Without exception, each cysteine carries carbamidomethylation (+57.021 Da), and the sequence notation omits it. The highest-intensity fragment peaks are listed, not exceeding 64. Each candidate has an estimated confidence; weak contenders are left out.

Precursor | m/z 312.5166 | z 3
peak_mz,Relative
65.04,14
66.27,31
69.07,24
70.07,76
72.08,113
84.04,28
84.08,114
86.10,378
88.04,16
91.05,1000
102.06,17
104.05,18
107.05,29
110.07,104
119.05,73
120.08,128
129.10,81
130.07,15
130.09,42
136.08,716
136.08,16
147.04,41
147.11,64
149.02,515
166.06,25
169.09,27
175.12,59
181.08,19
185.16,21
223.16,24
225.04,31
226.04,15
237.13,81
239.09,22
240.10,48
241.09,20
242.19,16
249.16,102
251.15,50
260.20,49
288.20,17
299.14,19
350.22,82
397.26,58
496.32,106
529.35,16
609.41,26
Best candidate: YYIVHLK (confidence 99%)
Modified residues: none
Molecular formula: C47H70N10O10
Theoretical neutral mass: 934.5276 Da
Explained intensity: 43%
Backbone bonds with an ion: 5 of 6
Measured neutral mass: 934.528 Da
Residues whose order the peaks leave open: none
Peak labels:
imm(V)	72.08
imm(K-NH3)	84.08
imm(L/I)	86.10
imm(H)	110.07
y1-H2O	129.10
y1-NH3	130.09
imm(Y)	136.08
y1	147.11
y2-H2O	242.19
y2	260.20
a2	299.14
internal IVH	350.22
y3	397.26
y4	496.32
y5	609.41

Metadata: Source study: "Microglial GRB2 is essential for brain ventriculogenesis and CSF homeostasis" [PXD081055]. Taxon: Mus musculus. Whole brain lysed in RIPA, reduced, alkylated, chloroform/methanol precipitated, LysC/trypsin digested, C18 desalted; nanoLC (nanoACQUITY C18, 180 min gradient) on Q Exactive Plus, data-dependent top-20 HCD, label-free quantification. Sample conditions: material: whole brain; genotype: wild type (Grb2 fl/fl control). Cleavage enzyme: trypsin. Fragmentation: HCD; instrument: Q Exactive Plus.